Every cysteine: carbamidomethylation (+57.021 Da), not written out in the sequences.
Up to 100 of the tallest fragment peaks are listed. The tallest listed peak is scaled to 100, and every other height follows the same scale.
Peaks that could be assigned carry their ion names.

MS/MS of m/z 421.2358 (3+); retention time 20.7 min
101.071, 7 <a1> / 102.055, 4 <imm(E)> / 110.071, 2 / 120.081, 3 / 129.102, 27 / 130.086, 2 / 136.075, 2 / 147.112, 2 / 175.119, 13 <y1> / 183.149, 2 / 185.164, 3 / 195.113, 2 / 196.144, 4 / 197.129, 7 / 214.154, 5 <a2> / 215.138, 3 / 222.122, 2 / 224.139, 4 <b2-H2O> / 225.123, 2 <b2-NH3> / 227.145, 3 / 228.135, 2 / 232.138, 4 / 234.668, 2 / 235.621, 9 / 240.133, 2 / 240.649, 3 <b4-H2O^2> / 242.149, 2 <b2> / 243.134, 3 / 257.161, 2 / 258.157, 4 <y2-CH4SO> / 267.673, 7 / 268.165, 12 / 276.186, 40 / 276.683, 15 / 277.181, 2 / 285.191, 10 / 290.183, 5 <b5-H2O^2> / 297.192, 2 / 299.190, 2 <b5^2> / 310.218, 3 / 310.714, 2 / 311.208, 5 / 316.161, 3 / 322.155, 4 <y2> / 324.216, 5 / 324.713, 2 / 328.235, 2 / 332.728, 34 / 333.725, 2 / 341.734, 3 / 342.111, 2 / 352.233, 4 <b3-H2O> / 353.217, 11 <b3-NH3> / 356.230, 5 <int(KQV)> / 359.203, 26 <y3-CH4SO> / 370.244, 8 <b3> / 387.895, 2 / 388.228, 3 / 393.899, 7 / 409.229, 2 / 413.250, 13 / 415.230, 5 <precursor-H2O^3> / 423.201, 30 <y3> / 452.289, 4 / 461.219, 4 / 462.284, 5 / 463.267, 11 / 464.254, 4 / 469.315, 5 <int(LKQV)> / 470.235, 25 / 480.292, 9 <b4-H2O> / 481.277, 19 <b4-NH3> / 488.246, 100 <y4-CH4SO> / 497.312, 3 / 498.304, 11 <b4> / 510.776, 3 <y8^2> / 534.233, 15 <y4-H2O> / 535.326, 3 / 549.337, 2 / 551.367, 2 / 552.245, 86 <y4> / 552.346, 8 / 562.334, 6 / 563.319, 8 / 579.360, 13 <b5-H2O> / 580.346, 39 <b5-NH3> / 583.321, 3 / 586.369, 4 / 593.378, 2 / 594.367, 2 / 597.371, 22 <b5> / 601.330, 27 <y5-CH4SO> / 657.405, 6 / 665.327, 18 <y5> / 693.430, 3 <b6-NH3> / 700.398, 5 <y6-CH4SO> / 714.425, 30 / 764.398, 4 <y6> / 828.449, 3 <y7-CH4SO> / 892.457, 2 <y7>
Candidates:
#1 QLKQVIETM[+15.9949]R (0.99)
Modified residues: oxidation on M9
Calculated mass: 1260.6860 Da
Error: -0.3 ppm
Intensity explained: 57%
Bonds covered: 8 of 9
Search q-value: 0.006
Precursor neutral mass: 1260.686 Da
Order not shown by the fragments: Q1-L2

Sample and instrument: Conditions of this sample: run type: standard; material: synthetic tryptic peptide pool. How were the spectra acquired? On Orbitrap Fusion ETD, using HCD. The peptides are synthetic standards.